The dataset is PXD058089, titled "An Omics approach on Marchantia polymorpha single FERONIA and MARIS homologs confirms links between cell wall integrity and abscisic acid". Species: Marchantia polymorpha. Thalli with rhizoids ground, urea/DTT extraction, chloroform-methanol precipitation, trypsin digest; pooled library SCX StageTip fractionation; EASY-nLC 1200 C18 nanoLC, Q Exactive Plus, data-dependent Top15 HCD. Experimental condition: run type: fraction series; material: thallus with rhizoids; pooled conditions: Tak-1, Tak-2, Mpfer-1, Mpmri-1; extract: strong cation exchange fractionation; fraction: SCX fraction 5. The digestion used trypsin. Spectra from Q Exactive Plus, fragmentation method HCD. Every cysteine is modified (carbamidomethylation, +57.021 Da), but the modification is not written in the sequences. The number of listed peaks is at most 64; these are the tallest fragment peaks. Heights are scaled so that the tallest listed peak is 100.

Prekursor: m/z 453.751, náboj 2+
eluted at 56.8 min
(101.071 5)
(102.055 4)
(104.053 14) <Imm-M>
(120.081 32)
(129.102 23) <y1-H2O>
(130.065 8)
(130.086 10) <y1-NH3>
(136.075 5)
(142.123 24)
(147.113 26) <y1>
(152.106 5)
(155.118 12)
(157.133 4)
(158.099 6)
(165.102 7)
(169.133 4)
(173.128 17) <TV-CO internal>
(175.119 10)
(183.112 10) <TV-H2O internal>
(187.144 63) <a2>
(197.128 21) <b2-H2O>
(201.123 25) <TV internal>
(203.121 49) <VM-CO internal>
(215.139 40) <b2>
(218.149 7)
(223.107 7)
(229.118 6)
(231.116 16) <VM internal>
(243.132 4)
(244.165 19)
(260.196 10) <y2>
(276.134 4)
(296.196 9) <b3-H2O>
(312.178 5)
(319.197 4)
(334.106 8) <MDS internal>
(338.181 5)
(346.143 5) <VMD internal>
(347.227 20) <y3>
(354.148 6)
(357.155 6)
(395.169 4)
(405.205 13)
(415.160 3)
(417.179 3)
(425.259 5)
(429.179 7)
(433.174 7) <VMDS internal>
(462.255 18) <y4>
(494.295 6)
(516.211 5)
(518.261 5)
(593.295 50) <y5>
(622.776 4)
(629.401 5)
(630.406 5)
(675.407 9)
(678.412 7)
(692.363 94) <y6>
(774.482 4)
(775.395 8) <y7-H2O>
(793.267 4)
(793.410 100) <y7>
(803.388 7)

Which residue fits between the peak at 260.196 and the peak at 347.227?
Observed difference: 87.031. Matching residue: serine (S). Residue mass: 87.032.

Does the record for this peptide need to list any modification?
No, there is none to report.

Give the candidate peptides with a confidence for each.
ITVMDSLK (prob. 99%)